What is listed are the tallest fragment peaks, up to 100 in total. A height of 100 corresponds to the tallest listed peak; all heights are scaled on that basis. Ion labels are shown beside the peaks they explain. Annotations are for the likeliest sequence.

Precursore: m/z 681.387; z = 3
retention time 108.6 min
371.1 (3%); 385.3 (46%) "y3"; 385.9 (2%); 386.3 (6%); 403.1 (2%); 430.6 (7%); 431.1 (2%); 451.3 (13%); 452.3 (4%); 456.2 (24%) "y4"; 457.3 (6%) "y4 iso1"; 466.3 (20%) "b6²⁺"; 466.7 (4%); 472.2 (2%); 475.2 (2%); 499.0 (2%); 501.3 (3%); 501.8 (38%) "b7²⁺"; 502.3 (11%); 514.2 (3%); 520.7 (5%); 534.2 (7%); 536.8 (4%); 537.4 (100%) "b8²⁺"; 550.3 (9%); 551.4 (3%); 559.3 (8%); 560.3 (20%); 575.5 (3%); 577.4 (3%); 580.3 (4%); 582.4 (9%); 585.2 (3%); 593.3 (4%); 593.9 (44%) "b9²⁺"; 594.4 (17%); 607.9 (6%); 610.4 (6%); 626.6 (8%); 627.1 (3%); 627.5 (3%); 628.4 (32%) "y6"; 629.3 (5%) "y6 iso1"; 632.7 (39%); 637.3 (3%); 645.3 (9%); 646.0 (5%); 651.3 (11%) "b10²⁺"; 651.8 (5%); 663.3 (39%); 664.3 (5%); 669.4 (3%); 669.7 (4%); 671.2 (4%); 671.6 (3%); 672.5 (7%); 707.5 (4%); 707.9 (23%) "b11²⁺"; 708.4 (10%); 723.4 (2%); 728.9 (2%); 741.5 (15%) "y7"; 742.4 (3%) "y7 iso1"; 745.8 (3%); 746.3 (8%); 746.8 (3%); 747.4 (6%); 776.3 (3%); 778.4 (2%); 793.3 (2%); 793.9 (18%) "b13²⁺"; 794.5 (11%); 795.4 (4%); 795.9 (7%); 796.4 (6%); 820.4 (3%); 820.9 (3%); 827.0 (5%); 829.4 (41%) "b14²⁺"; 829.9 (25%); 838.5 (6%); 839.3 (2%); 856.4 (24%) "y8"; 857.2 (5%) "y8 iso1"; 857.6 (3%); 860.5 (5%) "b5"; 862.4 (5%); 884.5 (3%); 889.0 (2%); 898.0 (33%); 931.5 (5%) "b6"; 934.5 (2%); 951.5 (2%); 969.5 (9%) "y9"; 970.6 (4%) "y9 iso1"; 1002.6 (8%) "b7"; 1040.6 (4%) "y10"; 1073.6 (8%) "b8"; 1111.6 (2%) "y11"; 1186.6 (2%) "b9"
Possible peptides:
- (tmtpro)-ALEEIAAALDLDGAPLR - very strong
Elemental formula: C84[13C]7H153N21[15N]2O29
Monoisotopic mass: 2041.1380 Da
Backbone bonds with an ion: 9 of 16
Observed mass: 2041.139 Da

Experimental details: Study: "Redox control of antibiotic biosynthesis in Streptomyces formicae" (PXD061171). Sampled organism(s): Streptomyces formicae. Recorded for this sample: material: whole-cell biomass; medium: SFM agar; time: 5 days growth. enzyme=trypsin. For these measurements the instrument was Orbitrap Eclipse and fragmentation was done by CID. Fragments were measured at unit resolution, so match them within 0.5 m/z.